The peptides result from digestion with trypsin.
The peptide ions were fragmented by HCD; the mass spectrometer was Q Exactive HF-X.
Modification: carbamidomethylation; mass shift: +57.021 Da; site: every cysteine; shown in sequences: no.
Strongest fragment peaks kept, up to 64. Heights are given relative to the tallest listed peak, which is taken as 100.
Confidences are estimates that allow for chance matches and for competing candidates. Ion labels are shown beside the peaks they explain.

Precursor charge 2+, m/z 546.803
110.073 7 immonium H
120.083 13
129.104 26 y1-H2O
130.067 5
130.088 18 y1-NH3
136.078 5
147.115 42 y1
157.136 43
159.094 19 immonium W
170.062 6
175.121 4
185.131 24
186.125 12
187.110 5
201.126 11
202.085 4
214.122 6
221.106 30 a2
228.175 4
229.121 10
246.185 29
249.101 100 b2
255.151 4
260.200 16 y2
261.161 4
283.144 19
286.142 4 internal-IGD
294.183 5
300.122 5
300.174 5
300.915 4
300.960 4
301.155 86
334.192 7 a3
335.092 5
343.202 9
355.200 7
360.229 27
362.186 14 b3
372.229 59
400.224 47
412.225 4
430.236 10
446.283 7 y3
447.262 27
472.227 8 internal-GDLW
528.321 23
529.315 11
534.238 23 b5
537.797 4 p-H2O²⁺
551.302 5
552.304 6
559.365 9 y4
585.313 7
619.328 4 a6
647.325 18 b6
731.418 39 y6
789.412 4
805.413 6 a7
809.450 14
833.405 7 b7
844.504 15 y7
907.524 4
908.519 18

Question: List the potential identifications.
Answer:
1. [Gln->pyro-Glu]-QHIGDLWIK (0.99)

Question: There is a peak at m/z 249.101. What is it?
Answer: m/z: 249.101 | Ion: b2 | Description: the first 2 residues (QH), charge 1+

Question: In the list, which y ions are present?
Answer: y1, y2, y3, y4, y6 and y7.

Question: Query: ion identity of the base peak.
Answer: mz=249.101; ion=b2; description=the first 2 residues (QH), charge 1+

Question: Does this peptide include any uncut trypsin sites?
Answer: No.